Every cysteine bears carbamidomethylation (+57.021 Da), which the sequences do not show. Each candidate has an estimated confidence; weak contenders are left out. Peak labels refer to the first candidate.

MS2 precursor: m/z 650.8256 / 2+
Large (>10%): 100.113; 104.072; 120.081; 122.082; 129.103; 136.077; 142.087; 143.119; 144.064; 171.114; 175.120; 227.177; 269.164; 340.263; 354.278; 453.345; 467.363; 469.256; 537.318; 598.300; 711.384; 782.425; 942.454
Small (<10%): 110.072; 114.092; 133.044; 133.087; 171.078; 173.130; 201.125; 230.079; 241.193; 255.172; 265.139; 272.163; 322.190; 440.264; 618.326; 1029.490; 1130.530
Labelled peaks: immonium F at 120.08, immonium C(cam) at 133.04, a2 at 143.12, b2 at 171.11, y1 at 175.12, b3 at 272.16, y2 at 322.19, y3 at 469.26, y4 at 598.30, y5 at 711.38, y6 at 782.43, y7 at 942.45, y8 at 1029.49, y9 at 1130.53
Likeliest peptide: AVTSCALEFFR
Match probability: 99%
Not ruled out: n/a
Mods: only the fixed ones | Mass error: +6.5 ppm | Cleavages seen: 9 of 10 | Protein: NADH dehydrogenase [ubiquinone] 1 alpha subcomplex subunit 8 (8043186, B7QLT1) | Location: 64-74 | Residues the ladder does not order: A1-V2

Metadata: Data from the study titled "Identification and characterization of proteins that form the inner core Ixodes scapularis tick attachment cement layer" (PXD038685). Species listed for the study: Ixodes scapularis and Oryctolagus cuniculus. Sample conditions: extract: urea protein extract, trypsin digest. The protein sample was treated with trypsin for digestion. What were the spectra measured on? Q Exactive HF.